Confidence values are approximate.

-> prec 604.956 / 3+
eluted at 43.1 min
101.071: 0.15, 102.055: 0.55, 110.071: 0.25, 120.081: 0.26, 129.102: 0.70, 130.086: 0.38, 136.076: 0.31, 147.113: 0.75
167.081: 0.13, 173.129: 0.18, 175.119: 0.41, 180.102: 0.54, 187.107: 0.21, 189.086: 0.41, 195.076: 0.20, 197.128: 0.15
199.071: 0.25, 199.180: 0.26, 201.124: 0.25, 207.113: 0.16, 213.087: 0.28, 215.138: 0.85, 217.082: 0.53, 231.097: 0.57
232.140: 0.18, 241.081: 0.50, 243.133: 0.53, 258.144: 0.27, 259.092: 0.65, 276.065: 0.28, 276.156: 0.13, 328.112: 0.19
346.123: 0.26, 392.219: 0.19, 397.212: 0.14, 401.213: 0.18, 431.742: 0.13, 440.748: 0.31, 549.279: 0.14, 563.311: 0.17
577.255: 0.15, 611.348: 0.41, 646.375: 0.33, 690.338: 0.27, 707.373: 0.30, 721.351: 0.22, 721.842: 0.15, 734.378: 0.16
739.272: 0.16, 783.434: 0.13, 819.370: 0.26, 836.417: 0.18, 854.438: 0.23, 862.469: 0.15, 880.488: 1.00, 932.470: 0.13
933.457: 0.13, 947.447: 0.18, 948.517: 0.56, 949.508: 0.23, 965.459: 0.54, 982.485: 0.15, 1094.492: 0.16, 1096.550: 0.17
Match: EEISEESEPHGSLLEK (secure, 99%)
Chemical formula: C76H121N19O32
Theoretical neutral mass: 1811.8425 Da
Explained intensity: 41%
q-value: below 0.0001
Precursor neutral mass: 1811.846 Da
Order taken from the database: S4-E6, S7-E8, G11-L14
Marked peaks:
a1 102.06
immonium H 110.07
y1-H2O 129.10
y1-NH3 130.09
y1 147.11
a2 231.10
b2-H2O 241.08
y2-H2O 258.14
b2 259.09
y2 276.16
int(SEE-H2O) 328.11
int(SEE) 346.12
y7²⁺ 392.22
y8-H2O²⁺ 431.74
y8²⁺ 440.75
y6 646.38
y13²⁺ 721.35
y7 783.43
y8-H2O 862.47
y8 880.49
y10 1096.55
Likely interfering peptide: LEEEGEQFVK/2 at m/z 604.30, with b2 243.13, y6 707.37, y7 836.42, y8 965.46, y9 1094.49

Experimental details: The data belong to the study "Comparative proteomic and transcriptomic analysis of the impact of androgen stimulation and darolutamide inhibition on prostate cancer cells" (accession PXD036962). The sample analysed here came from Homo sapiens. The proteins underwent trypsin digestion. The mass spectrometer used was Q Exactive Plus, with HCD as the fragmentation method.